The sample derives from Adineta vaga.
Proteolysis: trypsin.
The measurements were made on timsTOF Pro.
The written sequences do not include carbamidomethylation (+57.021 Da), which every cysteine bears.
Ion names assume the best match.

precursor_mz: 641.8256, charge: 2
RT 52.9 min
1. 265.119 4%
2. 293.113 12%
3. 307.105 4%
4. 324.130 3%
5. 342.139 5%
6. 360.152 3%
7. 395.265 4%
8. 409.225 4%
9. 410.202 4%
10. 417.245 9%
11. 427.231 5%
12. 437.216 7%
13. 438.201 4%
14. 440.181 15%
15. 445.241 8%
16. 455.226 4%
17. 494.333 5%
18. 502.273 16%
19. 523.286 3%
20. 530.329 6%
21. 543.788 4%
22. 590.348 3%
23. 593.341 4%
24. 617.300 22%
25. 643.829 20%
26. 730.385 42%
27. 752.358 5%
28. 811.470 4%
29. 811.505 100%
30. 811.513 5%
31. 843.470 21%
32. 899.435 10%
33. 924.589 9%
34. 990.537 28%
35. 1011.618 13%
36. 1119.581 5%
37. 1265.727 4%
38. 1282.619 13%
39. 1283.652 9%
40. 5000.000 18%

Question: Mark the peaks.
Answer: 265.119: a2, 293.113: b2, 440.181: b3, 502.273: y4, 617.300: y5, 730.385: y6, 843.470: y7, 990.537: y8, 1119.581: y9

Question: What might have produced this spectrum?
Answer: YEFLLDQAQR - 99%

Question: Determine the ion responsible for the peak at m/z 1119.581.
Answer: Peak at m/z 1119.581, assigned y9: the last 9 residues (EFLLDQAQR), charge 1+.

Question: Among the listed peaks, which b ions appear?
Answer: b2 and b3.

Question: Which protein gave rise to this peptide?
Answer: Cell division cycle 5-like protein (IZO911_LOCUS10698, A0A813XHY9, Adineta steineri), residues 100 to 109 (other genes whose proteins hold it: 7).

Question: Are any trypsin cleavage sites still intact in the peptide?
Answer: Missed sites: 0.